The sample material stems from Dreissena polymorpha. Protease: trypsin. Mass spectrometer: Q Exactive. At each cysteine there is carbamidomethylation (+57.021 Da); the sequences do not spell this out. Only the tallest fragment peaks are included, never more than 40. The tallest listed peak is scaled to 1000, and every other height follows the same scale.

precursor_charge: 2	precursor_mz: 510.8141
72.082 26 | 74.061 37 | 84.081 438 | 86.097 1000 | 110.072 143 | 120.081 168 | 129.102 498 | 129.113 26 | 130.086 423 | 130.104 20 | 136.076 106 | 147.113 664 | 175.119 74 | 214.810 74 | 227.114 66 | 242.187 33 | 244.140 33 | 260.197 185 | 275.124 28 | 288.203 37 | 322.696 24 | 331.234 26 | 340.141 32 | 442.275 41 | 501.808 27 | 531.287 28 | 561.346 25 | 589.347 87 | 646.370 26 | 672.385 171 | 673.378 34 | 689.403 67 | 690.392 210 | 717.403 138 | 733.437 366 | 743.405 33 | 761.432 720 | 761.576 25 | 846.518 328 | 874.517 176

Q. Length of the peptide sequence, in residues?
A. It contains 9 residues.

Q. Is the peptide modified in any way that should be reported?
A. No, nothing to report.

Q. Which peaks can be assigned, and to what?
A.
  147.113 y1
  260.197 y2
  331.234 y3
  244.140 b2
  442.275 b4
  589.347 b5
  690.392 b6
  761.432 b7
  874.517 b8
  129.102 y1-H2O
  130.086 y1-NH3
  242.187 y2-H2O
  561.346 y5-H2O
  227.114 b2-NH3
  672.385 b6-H2O
  733.437 a7
  846.518 a8
  501.808 precursor-H2O++
  72.082 Imm-V
  74.061 Imm-T
  84.081 Imm-K-NH3
  86.097 Imm-L/I
  120.081 Imm-F
  129.113 Imm-R
  130.104 y1-H2O isotope

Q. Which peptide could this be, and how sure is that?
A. SRVVFTALK
Chance of being right: 0.99
Alternatives: none close

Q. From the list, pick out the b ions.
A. b2, b4, b5, b6, b7 and b8.

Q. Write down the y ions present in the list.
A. y1, y2 and y3.